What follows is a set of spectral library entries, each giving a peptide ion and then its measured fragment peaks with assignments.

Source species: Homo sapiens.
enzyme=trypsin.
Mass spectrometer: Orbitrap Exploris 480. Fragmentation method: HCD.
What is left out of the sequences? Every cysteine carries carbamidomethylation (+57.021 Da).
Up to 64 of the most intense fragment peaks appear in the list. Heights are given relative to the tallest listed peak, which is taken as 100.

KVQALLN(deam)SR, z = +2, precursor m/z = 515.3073
[
MZ 110.072 INT 7
MZ 119.050 INT 4
MZ 129.102 INT 77
MZ 130.087 INT 8
MZ 136.076 INT 100
MZ 147.113 INT 14
MZ 158.093 INT 4 "y1-17"
MZ 175.120 INT 21 "y1"
MZ 183.150 INT 5
MZ 200.140 INT 6
MZ 207.113 INT 4
MZ 212.103 INT 6
MZ 218.060 INT 8
MZ 226.365 INT 26
MZ 228.136 INT 6
MZ 228.170 INT 5 "b2"
MZ 233.093 INT 10
MZ 251.103 INT 14
MZ 262.152 INT 46 "y2"
MZ 275.172 INT 3
MZ 279.098 INT 9
MZ 294.149 INT 3
MZ 329.194 INT 6
MZ 343.679 INT 5
MZ 349.193 INT 3
MZ 363.171 INT 4
MZ 377.178 INT 3 "y3"
MZ 394.126 INT 11
MZ 420.227 INT 3
MZ 436.224 INT 3
MZ 458.239 INT 4
MZ 490.264 INT 6 "y4"
MZ 497.233 INT 6
MZ 498.225 INT 9
MZ 505.753 INT 9
MZ 506.734 INT 12
MZ 507.248 INT 6
MZ 574.306 INT 4
MZ 578.344 INT 9
MZ 589.297 INT 6
MZ 603.346 INT 7 "y5"
MZ 612.856 INT 3
MZ 621.862 INT 3
MZ 638.306 INT 5
MZ 672.386 INT 7
MZ 674.384 INT 18 "y6"
MZ 675.362 INT 6
MZ 686.373 INT 10
MZ 689.331 INT 14
MZ 714.337 INT 9
MZ 753.327 INT 17
MZ 768.467 INT 13 "b7"
MZ 772.399 INT 3
MZ 785.416 INT 8 "y7-17"
MZ 786.390 INT 4
MZ 801.369 INT 5
MZ 802.445 INT 42 "y7"
MZ 803.430 INT 17
MZ 804.356 INT 16
MZ 868.355 INT 22
MZ 874.430 INT 8
MZ 901.513 INT 23 "y8"
MZ 915.417 INT 4
MZ 1012.471 INT 5
]
Reliability: near certain

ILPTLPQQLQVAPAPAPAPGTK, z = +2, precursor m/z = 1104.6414
[
MZ 171.113 INT 5 "internal-VA"
MZ 181.097 INT 25 "internal-PT-18"
MZ 185.661 INT 5
MZ 185.772 INT 5
MZ 199.108 INT 15 "internal-PT"
MZ 199.181 INT 10 "a2"
MZ 216.136 INT 4
MZ 226.119 INT 9 "internal-PQ"
MZ 226.352 INT 17
MZ 226.383 INT 9
MZ 227.176 INT 11 "b2"
MZ 294.182 INT 36 "internal-LPT-18"
MZ 312.192 INT 16 "internal-LPT"
MZ 354.178 INT 15 "internal-PQQ"
MZ 397.282 INT 6 "a4"
MZ 402.235 INT 44 "y4"
MZ 407.267 INT 19 "b4-18"
MZ 425.277 INT 24 "b4"
MZ 467.262 INT 11 "internal-LPQQ"
MZ 510.368 INT 6 "a5"
MZ 520.351 INT 17 "b5-18"
MZ 538.365 INT 10 "b5"
MZ 570.326 INT 33 "y6"
MZ 595.323 INT 10 "internal-PQQLQ"
MZ 665.365 INT 6 "internal-PTLPQQ"
MZ 694.391 INT 15 "internal-PQQLQV"
MZ 738.417 INT 34 "y8"
MZ 748.408 INT 4
MZ 765.428 INT 15
MZ 778.448 INT 9
MZ 809.456 INT 5 "y9"
MZ 827.457 INT 6 "y17-17^2"
MZ 835.965 INT 32 "y17^2"
MZ 891.537 INT 5 "b8"
MZ 892.521 INT 10 "y18^2"
MZ 906.506 INT 88 "y10"
MZ 933.517 INT 5
MZ 977.544 INT 60 "y11"
MZ 983.036 INT 6 "y20-17^2"
MZ 983.554 INT 5
MZ 991.562 INT 32 "y20^2"
MZ 999.489 INT 6
MZ 1004.634 INT 5
MZ 1005.587 INT 12
MZ 1058.609 INT 4 "y12-18"
MZ 1076.612 INT 34 "y12"
MZ 1087.513 INT 6
MZ 1101.597 INT 7
MZ 1187.647 INT 11 "y13-17"
MZ 1204.675 INT 21 "y13"
MZ 1231.743 INT 6 "b11"
MZ 1269.699 INT 6
MZ 1302.837 INT 4
MZ 1317.759 INT 19 "y14"
MZ 1428.807 INT 4 "y15-17"
MZ 1445.815 INT 9 "y15"
MZ 1573.891 INT 4 "y16"
MZ 1588.800 INT 4
MZ 1641.731 INT 6
MZ 1653.907 INT 4 "y17-17"
MZ 1654.872 INT 4
MZ 1670.933 INT 100 "y17"
MZ 1672.896 INT 34
MZ 1982.126 INT 4 "y20"
]
Reliability: near certain

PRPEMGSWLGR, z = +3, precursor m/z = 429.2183
[
MZ 136.076 INT 42
MZ 143.118 INT 17
MZ 146.082 INT 10
MZ 147.113 INT 11
MZ 151.097 INT 27
MZ 155.070 INT 12
MZ 159.092 INT 39 "Imm-W"
MZ 170.060 INT 7
MZ 173.081 INT 8
MZ 174.076 INT 29
MZ 175.097 INT 42
MZ 175.119 INT 28 "y1"
MZ 177.113 INT 21
MZ 187.144 INT 8
MZ 195.124 INT 18
MZ 197.129 INT 12
MZ 211.145 INT 7
MZ 214.155 INT 7
MZ 215.140 INT 11
MZ 216.098 INT 15
MZ 226.342 INT 14
MZ 226.374 INT 67
MZ 232.141 INT 25 "y2"
MZ 239.150 INT 17
MZ 243.123 INT 14
MZ 246.126 INT 7
MZ 254.161 INT 10 "b2"
MZ 255.150 INT 8
MZ 257.643 INT 9 "y4-17^2"
MZ 263.148 INT 20
MZ 272.176 INT 17
MZ 283.176 INT 11
MZ 339.169 INT 8
MZ 345.225 INT 38 "y3"
MZ 357.250 INT 10
MZ 384.224 INT 40
MZ 389.250 INT 12
MZ 394.208 INT 100
MZ 404.251 INT 10
MZ 412.218 INT 74
MZ 413.214 INT 10
MZ 420.259 INT 22
MZ 480.257 INT 24 "b4"
MZ 501.246 INT 10
MZ 517.335 INT 12
MZ 525.340 INT 18
MZ 529.345 INT 11
MZ 531.303 INT 19 "y4"
MZ 559.320 INT 21
MZ 573.336 INT 10
MZ 616.383 INT 25
MZ 618.337 INT 9 "y5"
MZ 630.381 INT 8
MZ 632.293 INT 7
MZ 642.437 INT 22
MZ 644.346 INT 16
MZ 668.319 INT 15 "b6"
MZ 672.404 INT 9
MZ 675.363 INT 14 "y6"
MZ 685.371 INT 8
MZ 688.408 INT 9
MZ 737.339 INT 7 "b7-18"
MZ 745.398 INT 14
MZ 755.356 INT 14 "b7"
]
Reliability: near certain

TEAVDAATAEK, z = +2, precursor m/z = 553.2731
[
MZ 120.081 INT 28
MZ 129.102 INT 13 "y1-18"
MZ 130.086 INT 6 "y1-17"
MZ 136.076 INT 94
MZ 140.071 INT 15
MZ 143.118 INT 14 "internal-AV-28"
MZ 147.113 INT 14 "y1"
MZ 159.077 INT 5 "internal-DA-28"
MZ 165.102 INT 8
MZ 168.066 INT 11
MZ 170.045 INT 4
MZ 171.113 INT 4 "internal-AV"
MZ 171.149 INT 40
MZ 173.093 INT 5 "internal-AT"
MZ 175.120 INT 5
MZ 185.092 INT 13
MZ 187.072 INT 5 "internal-DA"
MZ 199.145 INT 24
MZ 201.087 INT 5 "internal-EA"
MZ 203.103 INT 100 "a2"
MZ 207.113 INT 4
MZ 213.088 INT 5 "b2-18"
MZ 215.139 INT 6
MZ 226.365 INT 74
MZ 231.098 INT 98 "b2"
MZ 233.093 INT 11
MZ 251.103 INT 16
MZ 258.146 INT 4 "y2-18"
MZ 276.129 INT 8
MZ 278.153 INT 5
MZ 279.097 INT 12
MZ 284.125 INT 6 "b3-18"
MZ 286.142 INT 6 "internal-AVD"
MZ 302.135 INT 48 "b3"
MZ 303.175 INT 4
MZ 304.161 INT 6
MZ 341.146 INT 4
MZ 347.194 INT 10 "y3"
MZ 357.179 INT 4 "internal-AVDA"
MZ 394.125 INT 11
MZ 412.182 INT 7
MZ 438.183 INT 10
MZ 448.241 INT 16 "y4"
MZ 454.710 INT 4
MZ 509.220 INT 11
MZ 511.252 INT 5
MZ 519.279 INT 12 "y5"
MZ 562.244 INT 9
MZ 580.259 INT 15
MZ 582.286 INT 5
MZ 590.315 INT 24 "y6"
MZ 591.326 INT 5
MZ 633.284 INT 43
MZ 705.342 INT 60 "y7"
MZ 711.304 INT 10
MZ 744.315 INT 9
MZ 761.343 INT 23
MZ 804.412 INT 38 "y8"
MZ 826.326 INT 23
MZ 875.448 INT 89 "y9"
MZ 908.411 INT 78
MZ 941.357 INT 23
MZ 1004.503 INT 5
MZ 1007.481 INT 7
]
Reliability: near certain

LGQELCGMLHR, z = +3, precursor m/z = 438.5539
[
MZ 137.079 INT 11
MZ 141.066 INT 7
MZ 143.118 INT 23 "a2"
MZ 147.113 INT 24
MZ 157.134 INT 6
MZ 158.093 INT 8 "y1-17"
MZ 159.092 INT 9
MZ 163.086 INT 7
MZ 169.062 INT 21
MZ 171.113 INT 25 "b2"
MZ 173.129 INT 20
MZ 175.119 INT 81 "y1"
MZ 185.165 INT 7
MZ 186.088 INT 46 "internal-GQ"
MZ 187.145 INT 9
MZ 197.129 INT 7
MZ 199.181 INT 10
MZ 201.088 INT 6
MZ 201.124 INT 9
MZ 213.161 INT 7
MZ 215.140 INT 21
MZ 223.108 INT 17
MZ 226.372 INT 28
MZ 227.176 INT 8
MZ 233.165 INT 10
MZ 249.160 INT 20
MZ 258.109 INT 8 "internal-QE"
MZ 260.197 INT 10
MZ 298.104 INT 16
MZ 299.173 INT 7 "b3"
MZ 312.178 INT 35 "y2"
MZ 315.130 INT 31 "internal-GQE"
MZ 378.669 INT 6 "y6-17^2"
MZ 383.194 INT 6
MZ 387.182 INT 28 "y6^2"
MZ 425.263 INT 39 "y3"
MZ 428.215 INT 12 "b4"
MZ 443.724 INT 13 "y7^2"
MZ 446.235 INT 7
MZ 461.212 INT 14
MZ 496.675 INT 7
MZ 497.171 INT 8
MZ 499.240 INT 13 "y8-18^2"
MZ 506.238 INT 10
MZ 556.300 INT 16 "y4"
MZ 557.277 INT 9
MZ 563.267 INT 17 "y9-18^2"
MZ 563.766 INT 23 "y9-17^2"
MZ 574.293 INT 11
MZ 583.266 INT 7
MZ 592.273 INT 8 "y10-17^2"
MZ 600.785 INT 20 "y10^2"
MZ 613.325 INT 81 "y5"
MZ 619.326 INT 10
MZ 705.300 INT 7
MZ 756.333 INT 6 "y6-17"
MZ 758.364 INT 10
MZ 762.378 INT 10
MZ 773.356 INT 100 "y6"
MZ 779.443 INT 12
MZ 861.398 INT 8
MZ 886.440 INT 42 "y7"
MZ 1015.482 INT 34 "y8"
MZ 1017.477 INT 6
]
Reliability: near certain

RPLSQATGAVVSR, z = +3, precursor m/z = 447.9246
[
MZ 143.118 INT 9
MZ 147.113 INT 9
MZ 155.082 INT 8
MZ 158.093 INT 7 "y1-17"
MZ 159.076 INT 7 "internal-TG"
MZ 159.113 INT 46 "internal-VS-28"
MZ 173.128 INT 7
MZ 175.119 INT 44 "y1"
MZ 183.149 INT 7
MZ 187.107 INT 9 "internal-VS"
MZ 189.087 INT 6
MZ 226.353 INT 100
MZ 226.385 INT 33
MZ 228.135 INT 7 "internal-GAV"
MZ 230.115 INT 7 "internal-ATG"
MZ 245.126 INT 10 "y2-17"
MZ 254.162 INT 7 "b2"
MZ 260.107 INT 9
MZ 262.152 INT 27 "y2"
MZ 272.172 INT 80
MZ 282.666 INT 7 "b5-18^2"
MZ 324.132 INT 7
MZ 327.191 INT 8 "b6^2"
MZ 361.220 INT 59 "y3"
MZ 367.247 INT 14 "b3"
MZ 368.710 INT 7 "b7-18^2"
MZ 383.222 INT 8
MZ 394.179 INT 7
MZ 397.220 INT 12 "b8-18^2"
MZ 400.183 INT 18
MZ 406.178 INT 7
MZ 409.183 INT 19
MZ 415.186 INT 18
MZ 418.193 INT 8
MZ 423.689 INT 7
MZ 424.190 INT 25
MZ 430.190 INT 14
MZ 433.194 INT 13
MZ 436.265 INT 10 "b4-18"
MZ 439.196 INT 23
MZ 442.253 INT 8 "prec-17^3"
MZ 453.292 INT 8
MZ 454.281 INT 16 "b4"
MZ 460.288 INT 43 "y4"
MZ 471.306 INT 12
MZ 515.258 INT 6
MZ 531.327 INT 21 "y5"
MZ 554.344 INT 7 "a5"
MZ 582.341 INT 41 "b5"
MZ 588.347 INT 72 "y6"
MZ 625.379 INT 23 "a6"
MZ 653.378 INT 30 "b6"
MZ 654.372 INT 13
MZ 678.324 INT 8
MZ 689.393 INT 28 "y7"
MZ 692.333 INT 6
MZ 695.276 INT 6
MZ 709.355 INT 14
MZ 760.432 INT 9 "y8"
MZ 765.354 INT 15
MZ 811.446 INT 13 "b8"
MZ 854.482 INT 6 "a9"
MZ 865.483 INT 6
MZ 882.480 INT 9 "b9"
]
Reliability: near certain